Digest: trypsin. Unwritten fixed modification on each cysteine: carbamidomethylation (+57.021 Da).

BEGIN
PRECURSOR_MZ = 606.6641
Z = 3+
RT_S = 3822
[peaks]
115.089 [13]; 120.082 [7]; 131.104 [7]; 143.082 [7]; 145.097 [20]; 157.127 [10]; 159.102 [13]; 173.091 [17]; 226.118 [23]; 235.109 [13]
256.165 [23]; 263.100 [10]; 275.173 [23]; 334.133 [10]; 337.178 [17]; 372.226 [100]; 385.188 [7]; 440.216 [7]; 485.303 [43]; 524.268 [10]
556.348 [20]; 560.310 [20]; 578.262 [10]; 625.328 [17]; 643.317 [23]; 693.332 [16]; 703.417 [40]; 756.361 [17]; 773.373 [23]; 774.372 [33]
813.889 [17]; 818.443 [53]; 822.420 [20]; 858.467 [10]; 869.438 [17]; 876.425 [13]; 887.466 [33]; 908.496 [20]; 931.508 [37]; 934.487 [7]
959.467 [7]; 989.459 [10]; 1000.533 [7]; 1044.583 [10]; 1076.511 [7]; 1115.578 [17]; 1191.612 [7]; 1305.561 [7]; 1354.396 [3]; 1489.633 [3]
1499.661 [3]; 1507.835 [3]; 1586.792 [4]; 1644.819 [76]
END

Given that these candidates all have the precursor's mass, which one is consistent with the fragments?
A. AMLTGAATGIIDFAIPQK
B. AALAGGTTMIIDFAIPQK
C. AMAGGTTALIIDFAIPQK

B, sequence AALAGGTTMIIDFAIPQK.

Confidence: high
Peak assignments: 120.082 -> imm(F), 143.082 -> b2, 226.118 -> int(PQ), 235.109 -> int(DF-CO), 256.165 -> b3, 263.100 -> int(DF), 275.173 -> y2, 372.226 -> y3, 485.303 -> y4, 556.348 -> y5, 625.328 -> b8-H2O, 703.417 -> y6, 756.361 -> b9-H2O, 774.372 -> b9, 818.443 -> y7, 869.438 -> b10-H2O, 887.466 -> b10, 931.508 -> y8, 1000.533 -> b11, 1115.578 -> b12